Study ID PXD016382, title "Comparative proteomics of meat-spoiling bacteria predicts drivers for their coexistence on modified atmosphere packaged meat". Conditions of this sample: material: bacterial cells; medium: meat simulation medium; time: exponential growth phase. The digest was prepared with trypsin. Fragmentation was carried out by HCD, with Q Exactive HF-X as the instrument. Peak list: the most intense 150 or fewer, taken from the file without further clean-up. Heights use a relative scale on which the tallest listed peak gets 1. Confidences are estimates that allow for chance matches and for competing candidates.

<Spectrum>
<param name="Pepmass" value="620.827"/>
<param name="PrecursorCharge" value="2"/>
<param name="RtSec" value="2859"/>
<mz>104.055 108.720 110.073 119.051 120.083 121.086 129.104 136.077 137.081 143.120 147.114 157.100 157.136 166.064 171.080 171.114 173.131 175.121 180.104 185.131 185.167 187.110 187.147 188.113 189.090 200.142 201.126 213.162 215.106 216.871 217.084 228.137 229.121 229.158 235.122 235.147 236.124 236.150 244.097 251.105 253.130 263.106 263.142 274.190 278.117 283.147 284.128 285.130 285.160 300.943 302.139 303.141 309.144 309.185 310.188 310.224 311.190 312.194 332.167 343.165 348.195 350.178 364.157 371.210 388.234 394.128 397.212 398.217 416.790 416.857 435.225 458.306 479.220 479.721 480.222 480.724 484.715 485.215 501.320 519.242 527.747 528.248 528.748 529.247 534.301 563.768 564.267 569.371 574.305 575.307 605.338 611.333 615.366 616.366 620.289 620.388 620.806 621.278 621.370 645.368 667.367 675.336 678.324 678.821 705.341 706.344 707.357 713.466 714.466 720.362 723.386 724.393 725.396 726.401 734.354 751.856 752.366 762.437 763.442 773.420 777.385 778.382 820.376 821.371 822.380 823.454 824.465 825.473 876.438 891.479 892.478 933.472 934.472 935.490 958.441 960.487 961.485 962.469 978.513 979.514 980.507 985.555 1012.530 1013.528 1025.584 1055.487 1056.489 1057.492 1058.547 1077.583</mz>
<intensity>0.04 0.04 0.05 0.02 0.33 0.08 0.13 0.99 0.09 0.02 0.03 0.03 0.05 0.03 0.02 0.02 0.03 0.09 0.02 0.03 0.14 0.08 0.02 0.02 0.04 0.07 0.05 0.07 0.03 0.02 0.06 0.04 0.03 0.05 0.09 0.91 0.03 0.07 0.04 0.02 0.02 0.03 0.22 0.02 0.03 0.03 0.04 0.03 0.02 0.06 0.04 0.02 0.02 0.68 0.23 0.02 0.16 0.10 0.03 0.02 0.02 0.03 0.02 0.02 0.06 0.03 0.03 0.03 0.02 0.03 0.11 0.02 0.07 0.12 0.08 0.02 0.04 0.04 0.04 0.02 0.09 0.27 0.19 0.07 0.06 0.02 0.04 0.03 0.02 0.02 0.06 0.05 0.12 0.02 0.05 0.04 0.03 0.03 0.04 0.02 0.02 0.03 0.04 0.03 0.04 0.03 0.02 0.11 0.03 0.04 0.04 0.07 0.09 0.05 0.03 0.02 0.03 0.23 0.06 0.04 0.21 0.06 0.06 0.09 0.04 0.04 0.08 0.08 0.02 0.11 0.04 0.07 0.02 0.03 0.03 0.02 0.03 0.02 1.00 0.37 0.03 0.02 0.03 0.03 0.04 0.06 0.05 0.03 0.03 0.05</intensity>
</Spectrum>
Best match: YVSEFNLNVR (confidence 99%)
PTMs: none
Peak annotations:
* 175.121 = y1
* 274.190 = y2
* 388.234 = y3
* 501.320 = y4
* 615.366 = y5
* 762.437 = y6
* 891.479 = y7
* 978.513 = y8
* 1077.583 = y9
* 263.142 = b2
* 350.178 = b3
* 479.220 = b4
* 371.210 = y3-NH3
* 961.485 = y8-NH3
* 332.167 = b3-H2O
* 235.147 = a2
* 187.110 = int(VS)
* 189.090 = int(SE-CO)
* 200.142 = int(NL-CO)
* 217.084 = int(SE)
* 228.137 = int(NL)
* 364.157 = int(SEF)
* 120.083 = Imm-F
* 136.077 = Imm-Y
* 121.086 = Imm-F isotope
* 137.081 = Imm-Y isotope
* 188.113 = int(VS) isotope
* 236.150 = a2 isotope
* 616.366 = y5 isotope
* 763.442 = y6 isotope
* 892.478 = y7 isotope
* 979.514 = y8 isotope